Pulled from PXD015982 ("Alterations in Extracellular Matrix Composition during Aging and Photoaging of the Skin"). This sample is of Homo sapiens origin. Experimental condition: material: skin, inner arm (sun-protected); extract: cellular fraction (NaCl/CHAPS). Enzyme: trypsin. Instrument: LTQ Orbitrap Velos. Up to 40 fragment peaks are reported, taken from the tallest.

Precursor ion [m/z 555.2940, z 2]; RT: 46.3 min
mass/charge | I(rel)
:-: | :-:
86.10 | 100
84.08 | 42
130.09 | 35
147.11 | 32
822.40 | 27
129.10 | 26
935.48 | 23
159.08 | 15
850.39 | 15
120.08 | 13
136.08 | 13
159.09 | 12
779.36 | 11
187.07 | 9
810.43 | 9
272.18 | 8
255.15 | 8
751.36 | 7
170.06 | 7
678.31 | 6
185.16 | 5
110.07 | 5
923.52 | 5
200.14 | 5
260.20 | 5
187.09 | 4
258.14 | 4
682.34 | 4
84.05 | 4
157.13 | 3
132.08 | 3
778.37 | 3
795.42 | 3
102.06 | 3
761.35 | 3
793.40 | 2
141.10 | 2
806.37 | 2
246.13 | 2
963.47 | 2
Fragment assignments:
ion	m/z
y1	147.11
y2	260.20
y7	810.43
y8	923.52
b2	187.07
b6	678.31
b7	779.36
b8	850.39
b9	963.47
y1-H2O	129.10
y1-NH3	130.09
y7-NH3	793.40
b7-H2O	761.35
a2	159.08
a7	751.36
a8	822.40
a9	935.48
K-NH3 immonium	84.08
L/I immonium	86.10
Match: DALNIETAIK plus a sodium ion in place of a proton (+21.982 Da), site not determined (confidence 90%)
Measured neutral mass: 1108.573 Da